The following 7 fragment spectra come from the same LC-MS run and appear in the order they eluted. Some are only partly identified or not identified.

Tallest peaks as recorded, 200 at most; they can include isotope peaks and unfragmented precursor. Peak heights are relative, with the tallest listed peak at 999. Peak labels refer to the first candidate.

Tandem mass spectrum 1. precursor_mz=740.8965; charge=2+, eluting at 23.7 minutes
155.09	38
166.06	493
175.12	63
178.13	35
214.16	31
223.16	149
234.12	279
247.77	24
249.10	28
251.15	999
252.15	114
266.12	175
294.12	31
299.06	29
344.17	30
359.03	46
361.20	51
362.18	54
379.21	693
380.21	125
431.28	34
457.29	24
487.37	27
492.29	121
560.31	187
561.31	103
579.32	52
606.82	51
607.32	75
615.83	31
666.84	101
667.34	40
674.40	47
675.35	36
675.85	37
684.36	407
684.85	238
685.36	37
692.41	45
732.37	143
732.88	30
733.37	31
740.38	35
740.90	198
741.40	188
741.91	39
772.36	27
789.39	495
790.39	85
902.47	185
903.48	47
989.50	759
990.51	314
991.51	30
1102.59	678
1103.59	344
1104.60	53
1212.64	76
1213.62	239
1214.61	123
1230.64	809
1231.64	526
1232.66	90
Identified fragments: b2 = 251.15 | y11 = 1230.64 | y9 = 989.50 | b3 = 379.21 | y10 = 1102.59 | y11 iso1 = 1231.64 | y7 = 789.39 | y12^2+ = 684.36 | y10 iso1 = 1103.59 | y9 iso1 = 990.51 | y11-NH3 = 1213.62 | y12^2+ iso1 = 684.85 | precursor^2+ = 740.90 | precursor^2+ iso1 = 741.40 | y4 = 560.31 | y8 = 902.47 | internal-HQ = 266.12 | a2 = 223.16 | b3 iso1 = 380.21 | y11-NH3 iso1 = 1214.61 | b4 = 492.29 | b2 iso1 = 252.15 | y4 iso1 = 561.31 | y7 iso1 = 790.39 | y11-H2O = 1212.64 | y11-NH3^2+ = 607.32 | y1 = 175.12 | b3-NH3 = 362.18 | y10 iso2 = 1104.60 | b5 = 579.32 | b3-H2O = 361.20 | y11-H2O^2+ = 606.82 | y8 iso1 = 903.48 | b6-H2O = 674.40 | b6 = 692.41 | precursor^2+ iso2 = 741.91 | y12-NH3^2+ = 675.85 | y12^2+ iso2 = 685.36 | y5 = 675.35 | y3 = 431.28 | y11^2+ = 615.83 | y9 iso2 = 991.51 | y7-NH3 = 772.36
Proposed peptide: IHQISLGGDEK[+57.0215]AR
How sure: 0.70

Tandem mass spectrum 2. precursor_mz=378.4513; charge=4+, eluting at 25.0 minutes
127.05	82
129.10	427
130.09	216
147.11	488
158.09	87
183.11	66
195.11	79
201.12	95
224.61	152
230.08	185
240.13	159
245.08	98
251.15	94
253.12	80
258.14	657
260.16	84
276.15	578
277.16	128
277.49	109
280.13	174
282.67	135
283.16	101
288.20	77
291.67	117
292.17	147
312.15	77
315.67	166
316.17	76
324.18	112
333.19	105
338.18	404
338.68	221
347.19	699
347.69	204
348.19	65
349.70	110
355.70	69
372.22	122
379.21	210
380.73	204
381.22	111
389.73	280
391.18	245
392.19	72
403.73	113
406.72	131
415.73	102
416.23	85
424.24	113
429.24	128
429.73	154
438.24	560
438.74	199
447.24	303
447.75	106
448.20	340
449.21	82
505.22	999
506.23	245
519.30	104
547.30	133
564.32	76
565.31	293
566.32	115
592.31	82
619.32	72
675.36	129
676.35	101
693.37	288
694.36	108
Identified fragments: y5 = 505.22 | b5^2+ = 347.19 | y2-H2O = 258.14 | y2 = 276.15 | b7-H2O^2+ = 438.24 | y1 = 147.11 | y1-H2O = 129.10 | b5-H2O^2+ = 338.18 | b7^2+ = 447.24 | b4 = 565.31 | b5 = 693.37 | y3 = 391.18 | y5 iso1 = 506.23 | b5-H2O^2+ iso1 = 338.68 | y1-NH3 = 130.09 | internal-IHQ = 379.21 | b5^2+ iso1 = 347.69 | b7-H2O^2+ iso1 = 438.74 | internal-GGD = 230.08 | y4^2+ = 224.61 | b4-H2O = 547.30 | b5-H2O = 675.36 | y2 iso1 = 277.16 | b4 iso1 = 566.32 | b6^2+ = 403.73 | b7^2+ iso1 = 447.75 | b5-H2O iso1 = 676.35 | internal-DE = 245.08 | internal-IS = 201.12 | internal-IH = 251.15 | y5^2+ = 253.12 | y3 iso1 = 392.19 | internal-IS-H2O = 183.11 | b5^2+ iso2 = 348.19
Proposed peptide: [+57.0215]-EKIHQISLGGDEK
How sure: 0.40
Could also be: EK[+57.0215]IHQISLGGDEK - 0.20; EKIH[+57.0215]QISLGGDEK - 0.10
Too few site-determining ions to place the modification firmly.

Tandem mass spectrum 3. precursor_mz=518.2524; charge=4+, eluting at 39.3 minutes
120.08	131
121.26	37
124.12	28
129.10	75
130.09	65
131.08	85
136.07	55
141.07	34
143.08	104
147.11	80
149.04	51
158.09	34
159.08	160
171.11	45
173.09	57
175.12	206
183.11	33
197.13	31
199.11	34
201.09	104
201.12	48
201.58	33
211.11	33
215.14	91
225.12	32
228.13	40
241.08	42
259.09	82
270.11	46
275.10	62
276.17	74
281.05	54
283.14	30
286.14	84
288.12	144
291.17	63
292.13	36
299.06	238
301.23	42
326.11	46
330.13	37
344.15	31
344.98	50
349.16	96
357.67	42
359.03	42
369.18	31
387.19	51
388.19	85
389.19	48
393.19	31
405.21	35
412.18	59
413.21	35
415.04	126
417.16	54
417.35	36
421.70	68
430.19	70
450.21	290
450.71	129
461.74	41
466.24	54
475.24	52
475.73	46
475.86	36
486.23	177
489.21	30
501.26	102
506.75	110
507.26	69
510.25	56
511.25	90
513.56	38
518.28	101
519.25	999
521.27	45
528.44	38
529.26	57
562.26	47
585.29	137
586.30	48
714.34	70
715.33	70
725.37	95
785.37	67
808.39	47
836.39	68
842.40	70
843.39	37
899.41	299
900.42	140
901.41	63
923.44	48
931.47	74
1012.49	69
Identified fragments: y8 = 899.41 | y8^2+ = 450.21 | y1 = 175.12 | y3 = 486.23 | internal-TGE = 288.12 | y8 iso1 = 900.42 | y4 = 585.29 | y8^2+ iso1 = 450.71 | y9^2+ = 506.75 | b2 = 143.08 | y2 = 349.16 | b6-H2O = 511.25 | internal-GEV = 286.14 | y7 = 842.40 | b5 = 430.19 | y5 = 714.34 | y9 = 1012.49 | y9^2+ iso1 = 507.26 | y7^2+ = 421.70 | y6 = 785.37 | b5-H2O = 412.18 | b6 = 529.26 | internal-SAEE = 417.16 | internal-TGEV = 387.19 | y4 iso1 = 586.30 | y10-H2O^2+ = 562.26 | internal-TGE-H2O = 270.11 | y5^2+ = 357.67 | internal-LGG = 228.13 | internal-AEE = 330.13 | y1-NH3 = 158.09 | y6^2+ = 393.19 | b4-H2O = 283.14
Proposed peptide: AATGEVISAEELGGAEVHC[+71.0371]R
How sure: 0.75

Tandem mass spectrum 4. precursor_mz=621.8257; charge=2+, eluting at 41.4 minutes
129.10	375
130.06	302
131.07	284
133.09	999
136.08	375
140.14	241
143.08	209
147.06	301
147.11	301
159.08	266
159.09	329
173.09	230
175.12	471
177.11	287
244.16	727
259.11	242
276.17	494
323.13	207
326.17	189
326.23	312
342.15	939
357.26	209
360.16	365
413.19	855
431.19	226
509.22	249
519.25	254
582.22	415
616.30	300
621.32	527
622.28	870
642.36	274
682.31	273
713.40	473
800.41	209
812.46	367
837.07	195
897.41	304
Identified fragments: b3-H2O = 342.15 | b4-H2O = 413.19 | y2 = 244.16 | y7 = 713.40 | y1-H2O = 129.10 | y8 = 812.46 | b3 = 360.16 | y1 = 147.11 | y6 = 642.36 | b2 = 259.11 | b4 = 431.19
Proposed peptide: [+27.9949]-MVTAVANANVPK
How sure: 0.90
Calculated mass: 1241.6438 Da

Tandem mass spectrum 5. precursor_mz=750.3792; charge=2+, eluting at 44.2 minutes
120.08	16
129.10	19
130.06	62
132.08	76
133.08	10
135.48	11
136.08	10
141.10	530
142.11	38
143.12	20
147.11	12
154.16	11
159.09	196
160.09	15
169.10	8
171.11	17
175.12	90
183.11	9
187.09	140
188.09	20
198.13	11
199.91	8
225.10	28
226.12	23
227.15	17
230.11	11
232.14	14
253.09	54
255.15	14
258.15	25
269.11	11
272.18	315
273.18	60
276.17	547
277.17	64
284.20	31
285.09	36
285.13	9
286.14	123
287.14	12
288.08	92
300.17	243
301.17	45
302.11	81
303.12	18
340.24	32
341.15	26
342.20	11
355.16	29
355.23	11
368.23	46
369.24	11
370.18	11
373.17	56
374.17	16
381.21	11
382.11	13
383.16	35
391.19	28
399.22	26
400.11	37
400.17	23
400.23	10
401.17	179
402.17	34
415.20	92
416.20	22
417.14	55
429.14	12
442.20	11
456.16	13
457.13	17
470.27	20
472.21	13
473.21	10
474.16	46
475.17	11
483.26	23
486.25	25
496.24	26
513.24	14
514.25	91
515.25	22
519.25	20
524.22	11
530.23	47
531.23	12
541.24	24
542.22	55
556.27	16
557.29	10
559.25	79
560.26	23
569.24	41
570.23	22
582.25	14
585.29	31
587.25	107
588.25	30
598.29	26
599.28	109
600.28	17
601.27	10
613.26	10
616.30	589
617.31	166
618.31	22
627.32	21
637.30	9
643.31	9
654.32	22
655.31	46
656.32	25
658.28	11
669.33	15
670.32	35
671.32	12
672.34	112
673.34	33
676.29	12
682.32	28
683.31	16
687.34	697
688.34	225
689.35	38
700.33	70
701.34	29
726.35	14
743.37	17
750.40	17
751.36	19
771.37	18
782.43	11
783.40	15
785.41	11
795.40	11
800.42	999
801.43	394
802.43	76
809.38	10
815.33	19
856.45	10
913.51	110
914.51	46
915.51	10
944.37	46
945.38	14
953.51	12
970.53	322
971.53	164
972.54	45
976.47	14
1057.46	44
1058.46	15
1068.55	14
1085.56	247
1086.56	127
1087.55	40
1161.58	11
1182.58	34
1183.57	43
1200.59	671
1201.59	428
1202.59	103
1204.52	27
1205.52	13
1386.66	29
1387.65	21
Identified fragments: -
Proposed peptide: unknown

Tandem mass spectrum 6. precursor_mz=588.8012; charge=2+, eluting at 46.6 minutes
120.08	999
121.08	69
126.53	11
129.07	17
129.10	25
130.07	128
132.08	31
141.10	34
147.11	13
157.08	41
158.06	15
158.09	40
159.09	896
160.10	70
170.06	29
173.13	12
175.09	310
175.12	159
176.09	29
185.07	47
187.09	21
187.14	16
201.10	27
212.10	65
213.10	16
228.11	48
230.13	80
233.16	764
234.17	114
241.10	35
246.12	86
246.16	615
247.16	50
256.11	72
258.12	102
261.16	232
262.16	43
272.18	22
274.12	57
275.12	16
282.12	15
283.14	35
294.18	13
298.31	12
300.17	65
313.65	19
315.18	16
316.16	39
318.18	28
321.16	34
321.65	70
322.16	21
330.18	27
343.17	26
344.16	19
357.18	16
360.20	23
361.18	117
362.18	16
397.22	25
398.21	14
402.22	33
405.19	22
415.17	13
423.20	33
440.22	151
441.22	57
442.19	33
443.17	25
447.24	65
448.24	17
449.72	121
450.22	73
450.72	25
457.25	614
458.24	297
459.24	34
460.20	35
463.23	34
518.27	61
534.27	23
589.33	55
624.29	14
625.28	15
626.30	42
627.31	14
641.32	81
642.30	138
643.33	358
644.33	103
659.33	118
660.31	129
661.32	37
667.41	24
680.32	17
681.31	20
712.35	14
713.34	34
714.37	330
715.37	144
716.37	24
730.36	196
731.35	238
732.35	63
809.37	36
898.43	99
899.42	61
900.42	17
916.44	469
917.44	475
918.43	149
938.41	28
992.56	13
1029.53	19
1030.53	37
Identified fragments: imm(F) = 120.08 | imm(W) = 159.09 | a2 = 233.16 | y2 = 246.16 | y4 = 457.25 | y7 iso1 = 917.44 | y7 = 916.44 | b2 = 261.16 | y6 = 730.36 | y1 = 175.12 | y4-NH3 = 440.22 | y7 iso2 = 918.43 | y5-NH3 = 642.30 | y5 = 659.33 | a2 iso1 = 234.17 | internal-WA = 258.12 | internal-AW[+15.9949]-CO = 246.12 | internal-WA-CO = 230.13 | imm(W) iso1 = 160.10 | y5-NH3^2+ = 321.65 | imm(F) iso1 = 121.08 | internal-LW = 300.17 | internal-PN = 212.10 | b3 = 447.24 | b4 = 518.27 | internal-AW[+15.9949] = 274.12 | y2 iso1 = 247.16 | b2 iso1 = 262.16 | y1-NH3 = 158.09 | internal-WAW[+15.9949] = 460.20 | internal-PNA = 283.14 | y6-NH3 = 713.34 | y3-NH3 = 343.17 | y3 = 360.20 | internal-LW-CO = 272.18 | y5-NH3^2+ iso1 = 322.16 | y8 = 1029.53 | b3 iso1 = 448.24 | internal-PN iso1 = 213.10 | internal-AW[+15.9949] iso1 = 275.12
Proposed peptide: FLWAW[+15.9949]PNAR
How sure: 0.35
Could also be: FIWAW[+15.9949]PNAR - 0.35
Mass alone cannot separate the I and L versions.

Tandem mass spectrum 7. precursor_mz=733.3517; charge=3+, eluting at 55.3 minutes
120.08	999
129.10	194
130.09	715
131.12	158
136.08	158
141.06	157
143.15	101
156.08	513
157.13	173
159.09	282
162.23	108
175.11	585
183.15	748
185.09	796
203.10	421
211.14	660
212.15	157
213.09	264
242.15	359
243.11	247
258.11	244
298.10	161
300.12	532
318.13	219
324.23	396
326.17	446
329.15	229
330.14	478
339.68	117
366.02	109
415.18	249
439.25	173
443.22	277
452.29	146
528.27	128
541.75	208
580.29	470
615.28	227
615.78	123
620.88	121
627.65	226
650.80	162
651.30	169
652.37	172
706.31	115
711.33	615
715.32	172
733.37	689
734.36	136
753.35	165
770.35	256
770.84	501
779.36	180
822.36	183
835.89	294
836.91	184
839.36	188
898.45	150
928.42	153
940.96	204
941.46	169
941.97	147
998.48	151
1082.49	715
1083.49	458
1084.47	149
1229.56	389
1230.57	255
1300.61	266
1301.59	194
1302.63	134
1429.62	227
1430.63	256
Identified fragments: imm(F) = 120.08 | b2-H2O = 185.09 | internal-PL-CO = 183.15 | y9 = 1082.49 | internal-PL = 211.14 | y6 = 711.33 | a2 = 175.11 | b3-H2O = 300.12 | y1 = 156.08 | y13-NH3^2+ = 770.84 | y3 = 330.14 | y5 = 580.29 | y9 iso1 = 1083.49 | internal-DPL = 326.17 | b2 = 203.10 | internal-PLL = 324.23 | y10 = 1229.56 | internal-LQ = 242.15 | y14^2+ = 835.89 | imm(W) = 159.09 | y4 = 443.22 | y11 = 1300.61 | internal-DP = 213.09 | y13-H2O^2+ = 770.35 | y12 iso1 = 1430.63 | y10 iso1 = 1230.57 | b4 = 415.18 | y2 = 243.11 | internal-QE = 258.11 | internal-QEA = 329.15 | y12 = 1429.62 | y10^2+ = 615.28 | b3 = 318.13 | y9^2+ = 541.75 | y16^2+ = 940.96 | y7-NH3 = 822.36 | y13^2+ = 779.36 | internal-DPLL = 439.25 | y12^2+ = 715.32 | internal-PLLQEA = 652.37 | y16^2+ iso1 = 941.46 | y11^2+ iso1 = 651.30 | y11^2+ = 650.80 | internal-PL iso1 = 212.15 | y17^2+ = 998.48 | b8 = 898.45 | y16^2+ iso2 = 941.97 | internal-PLLQ = 452.29 | b5 = 528.27 | y10^2+ iso1 = 615.78 | y12-H2O^2+ = 706.31
Proposed peptide: TTDPLLQEAFGWQMHLSSH
How sure: 0.99
Calculated mass: 2197.0262 Da

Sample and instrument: The study's record names Legionella pneumophila subsp. pneumophila and Legionella pneumophila subsp. pneumophila str. Philadelphia 1. Sample details: strain: Philadelphia 1 (ATCC 33152); extract: StrepXT affinity purification, SDS-PAGE gel band. Digested with trypsin. The mass spectrometer was Orbitrap Exploris 240.